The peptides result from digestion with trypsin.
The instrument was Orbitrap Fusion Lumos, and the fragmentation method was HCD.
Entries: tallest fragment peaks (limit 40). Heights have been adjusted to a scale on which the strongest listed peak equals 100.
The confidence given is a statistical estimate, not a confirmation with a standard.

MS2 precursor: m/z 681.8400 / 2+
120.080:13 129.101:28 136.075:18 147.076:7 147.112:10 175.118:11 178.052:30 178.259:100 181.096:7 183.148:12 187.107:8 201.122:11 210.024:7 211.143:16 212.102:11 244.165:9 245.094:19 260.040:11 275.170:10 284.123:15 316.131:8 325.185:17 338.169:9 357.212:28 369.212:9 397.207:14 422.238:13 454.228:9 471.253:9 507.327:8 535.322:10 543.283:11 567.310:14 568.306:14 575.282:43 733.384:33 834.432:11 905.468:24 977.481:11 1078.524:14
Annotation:
147.112 y1 +K
275.170 y3 +GA
733.384 y7
834.432 y8 +T
905.468 y9 +A
575.282 y11^2 +PM[Oxidation]
129.101 y1-18
201.122 y2-17
543.283 y11-64^2
316.131 internal PM[Oxidation]A
369.212 internal ATPV
120.080 imm(F)
Top candidate: GGVPM[Oxidation]ATPVFDGAK
ID confidence: 90%
Next best: n/a
Molecular formula: C60H95N15O19S; Monoisotopic mass: 1361.6649 Da; Bonds covered: 6 of 13; Order not shown by the fragments: G1-V3, P4-M5, P8-D11, G12-A13